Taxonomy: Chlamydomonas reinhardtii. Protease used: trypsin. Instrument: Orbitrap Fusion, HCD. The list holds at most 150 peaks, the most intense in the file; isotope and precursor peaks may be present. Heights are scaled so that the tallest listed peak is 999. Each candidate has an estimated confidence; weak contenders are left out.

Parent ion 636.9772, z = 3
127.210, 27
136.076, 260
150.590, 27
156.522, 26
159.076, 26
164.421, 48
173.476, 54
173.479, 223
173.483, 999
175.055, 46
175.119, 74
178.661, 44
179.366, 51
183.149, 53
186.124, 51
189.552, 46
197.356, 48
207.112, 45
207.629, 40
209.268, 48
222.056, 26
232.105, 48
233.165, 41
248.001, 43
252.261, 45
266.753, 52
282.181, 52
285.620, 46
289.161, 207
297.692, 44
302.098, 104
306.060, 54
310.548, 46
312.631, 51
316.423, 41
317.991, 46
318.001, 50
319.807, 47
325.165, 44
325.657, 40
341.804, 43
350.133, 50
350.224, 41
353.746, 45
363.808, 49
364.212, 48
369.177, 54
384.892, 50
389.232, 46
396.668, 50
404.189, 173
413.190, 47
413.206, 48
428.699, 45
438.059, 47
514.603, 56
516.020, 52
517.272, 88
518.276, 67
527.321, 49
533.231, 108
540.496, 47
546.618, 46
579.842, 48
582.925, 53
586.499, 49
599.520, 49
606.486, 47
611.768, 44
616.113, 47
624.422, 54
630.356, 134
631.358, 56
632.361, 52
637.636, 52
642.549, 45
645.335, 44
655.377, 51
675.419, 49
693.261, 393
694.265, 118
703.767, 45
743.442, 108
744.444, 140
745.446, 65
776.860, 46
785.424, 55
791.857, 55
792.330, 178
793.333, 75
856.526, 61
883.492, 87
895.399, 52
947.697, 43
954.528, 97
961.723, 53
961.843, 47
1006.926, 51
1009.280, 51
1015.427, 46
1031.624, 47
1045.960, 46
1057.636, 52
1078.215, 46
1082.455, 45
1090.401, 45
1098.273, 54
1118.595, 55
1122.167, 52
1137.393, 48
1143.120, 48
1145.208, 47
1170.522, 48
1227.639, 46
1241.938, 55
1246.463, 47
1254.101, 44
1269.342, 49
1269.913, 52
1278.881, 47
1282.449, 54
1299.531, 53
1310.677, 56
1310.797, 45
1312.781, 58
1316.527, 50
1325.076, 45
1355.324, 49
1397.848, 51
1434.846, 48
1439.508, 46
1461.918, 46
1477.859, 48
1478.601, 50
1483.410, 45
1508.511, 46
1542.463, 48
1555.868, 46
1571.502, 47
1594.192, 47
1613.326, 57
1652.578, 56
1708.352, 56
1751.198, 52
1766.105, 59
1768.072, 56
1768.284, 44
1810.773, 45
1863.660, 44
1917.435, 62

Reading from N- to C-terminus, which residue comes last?
Arginine, i.e. R.

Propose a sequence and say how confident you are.
LPYLPLADAYVC[+57.0215]EN[+0.9840]GGR
Match confidence: secure, 99%

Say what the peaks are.
y1 = 175.12 | y3 = 289.16 | y4 = 404.19 | y5 = 533.23 | y6 = 693.26 | y7 = 792.33 | y7 2+ = 396.67 | b8 = 883.49 | b9 = 954.53 | a2 = 183.15 | internal-PLA = 282.18 | internal-EN[+0.9840]G = 302.10 | internal-DAY = 350.13 | internal-PYLPLA = 655.38 | Imm-Y = 136.08 | y6 13C = 694.27 | y7 13C = 793.33

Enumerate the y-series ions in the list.
y1, y3, y4, y5, y6 and y7.

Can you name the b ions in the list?
b8 and b9.

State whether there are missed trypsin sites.
None.